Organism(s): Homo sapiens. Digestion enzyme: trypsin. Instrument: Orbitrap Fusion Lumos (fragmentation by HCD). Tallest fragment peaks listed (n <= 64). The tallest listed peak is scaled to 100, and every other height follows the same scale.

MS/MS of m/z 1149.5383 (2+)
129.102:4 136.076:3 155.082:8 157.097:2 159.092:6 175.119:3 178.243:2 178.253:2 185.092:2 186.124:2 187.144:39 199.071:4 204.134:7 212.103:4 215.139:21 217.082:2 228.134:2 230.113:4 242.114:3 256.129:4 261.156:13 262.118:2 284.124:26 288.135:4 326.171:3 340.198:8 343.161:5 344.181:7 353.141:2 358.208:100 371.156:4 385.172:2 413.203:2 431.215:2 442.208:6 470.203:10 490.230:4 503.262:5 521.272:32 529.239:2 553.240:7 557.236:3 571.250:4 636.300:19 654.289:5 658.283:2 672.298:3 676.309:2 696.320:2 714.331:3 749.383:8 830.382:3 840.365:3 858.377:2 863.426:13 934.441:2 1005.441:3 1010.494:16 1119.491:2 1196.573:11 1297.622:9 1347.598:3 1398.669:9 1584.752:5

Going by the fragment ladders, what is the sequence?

The precursor sits at m/z 1149.5383 with charge 2+, so the neutral mass is 2297.062 Da.

Reading the y ions from the C-terminus, with water plus a proton (19.018) as the start:
y2 204.134: +185.116 = a gap, perhaps G + K
y3 261.156: +57.022 = G
y4 358.208: +97.052 = P
y5 521.272: +163.064 = Y
y6 636.300: +115.028 = D
y7 749.383: +113.083 = L/I
y8 863.426: +114.043 = N
y9 1010.494: +147.068 = F
y10 1196.573: +186.079 = W
y11 1297.622: +101.049 = T
y12 1398.669: +101.047 = T
y13 1584.752: +186.083 = W
Subtract the last y ion from the whole peptide (MH+): 713.32 = an open gap

The b-ion series, read from the N-terminus, with a start of 1.007 (one proton):
b2 215.139: +214.132 = a gap, perhaps L/I + T
b3 344.181: +129.042 = E
b4 431.215: +87.034 = S
b 714.331: +283.116 = a gap, perhaps P + W

Result: [214.132]ES[283.116]WTTWFNLDYPG[185.116], incomplete where a mass is shown. L = Leu or Ile.

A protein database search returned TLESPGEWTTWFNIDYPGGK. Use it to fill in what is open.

TL accounts for the 214.132 gap (calc. 214.132).
PGE accounts for the 283.116 gap (calc. 283.117).
GK accounts for the 185.116 gap (calc. 185.116).
The whole peptide comes to 2297.064 Da, against 2297.062 measured.

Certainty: 99%
Peak identities:
y_4: 358.208
a_2: 187.144
y_5: 521.272
internal PGE: 284.124
b_2: 215.139
y_6: 636.300
y_9: 1010.494
y_8: 863.426
y_3: 261.156
y_10: 1196.573
internal PGEW: 470.203
y_11: 1297.622
y_12: 1398.669
y_7: 749.383
y_4-H2O: 340.198
internal PG: 155.082
b_3: 344.181
y_2: 204.134
imm(W): 159.092
y_13: 1584.752
internal NID: 343.161
internal ES-H2O: 199.071
internal ESPG: 371.156
internal PGG: 212.103
internal FNID: 490.230
internal PGEWT: 571.250
y_1-H2O: 129.102
internal WT: 288.135
b_3-H2O: 326.171
internal SPG: 242.114
imm(Y): 136.076
b_7: 714.331
internal PGEWTT: 672.298
y_2-H2O: 186.124
internal ES: 217.082
b_4: 431.215
b_4-H2O: 413.203
internal SP: 185.092
internal NI: 228.134
internal FN: 262.118
y_16++: 934.441
b_7-H2O: 696.320
internal SP-CO: 157.097